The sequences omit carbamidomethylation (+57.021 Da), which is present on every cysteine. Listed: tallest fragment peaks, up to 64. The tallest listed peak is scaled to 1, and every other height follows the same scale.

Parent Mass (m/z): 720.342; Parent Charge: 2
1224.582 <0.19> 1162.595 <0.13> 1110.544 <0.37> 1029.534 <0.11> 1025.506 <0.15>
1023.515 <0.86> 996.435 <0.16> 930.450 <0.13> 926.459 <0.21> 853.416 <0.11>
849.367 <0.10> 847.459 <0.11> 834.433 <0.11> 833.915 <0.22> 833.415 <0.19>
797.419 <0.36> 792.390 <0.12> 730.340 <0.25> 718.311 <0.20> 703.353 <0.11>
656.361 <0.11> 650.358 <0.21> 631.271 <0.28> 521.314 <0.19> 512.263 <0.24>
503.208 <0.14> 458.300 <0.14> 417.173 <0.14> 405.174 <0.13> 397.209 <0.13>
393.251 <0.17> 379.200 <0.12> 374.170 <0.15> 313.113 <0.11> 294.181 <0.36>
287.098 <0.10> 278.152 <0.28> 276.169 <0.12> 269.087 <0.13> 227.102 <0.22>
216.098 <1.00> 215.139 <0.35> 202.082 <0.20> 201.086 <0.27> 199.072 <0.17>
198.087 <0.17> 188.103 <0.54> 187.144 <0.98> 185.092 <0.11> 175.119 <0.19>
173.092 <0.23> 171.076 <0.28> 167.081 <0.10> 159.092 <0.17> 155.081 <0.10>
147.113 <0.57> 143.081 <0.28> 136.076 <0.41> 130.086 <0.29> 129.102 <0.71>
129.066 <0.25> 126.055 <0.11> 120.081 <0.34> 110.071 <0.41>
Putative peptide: NTNSPEFEQVFK
Probability: 99%
Modified residues: none
Molecular formula: C64H94N16O22
Calculated monoisotopic mass: 1438.6729 Da
Backbone bonds with an ion: 10 of 11
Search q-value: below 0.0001
From protein: Coiled-coil and C2 domain-containing protein 1B (Cc2d1b, Q8BRN9)
Residues: 738-749
Fragment ions: y(1) at 147.113 | y(2) at 294.181 | y(3) at 393.251 | y(4) at 521.314 | y(5) at 650.358 | y(6) at 797.419 | y(7) at 926.459 | y(8) at 1023.515 | y(8)++ at 512.263 | y(9) at 1110.544 | y(10) at 1224.582 | b(2) at 216.098 | b(4) at 417.173 | y(1)-H2O at 129.102 | y(1)-NH3 at 130.086 | y(2)-H2O at 276.169 | b(2)-H2O at 198.087 | b(2)-NH3 at 199.072 | b(3)-NH3 at 313.113 | a(2) at 188.103 | internal SP-H2O at 167.081 | internal SP at 185.092 | internal NS at 202.082 | internal PE at 227.102 | internal PEF at 374.170 | internal FEQ at 405.174 | internal PEFEQ at 631.271 | internal PEFEQV at 730.340 | F immonium at 120.081

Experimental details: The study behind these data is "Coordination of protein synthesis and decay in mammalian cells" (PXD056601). Material from Mus musculus was analysed. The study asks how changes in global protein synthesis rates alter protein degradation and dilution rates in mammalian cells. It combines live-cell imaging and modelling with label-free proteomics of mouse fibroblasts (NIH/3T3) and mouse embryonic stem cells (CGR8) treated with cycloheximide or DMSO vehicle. Digestion protease: trypsin. Fragmentation: HCD; instrument: Orbitrap Exploris 480.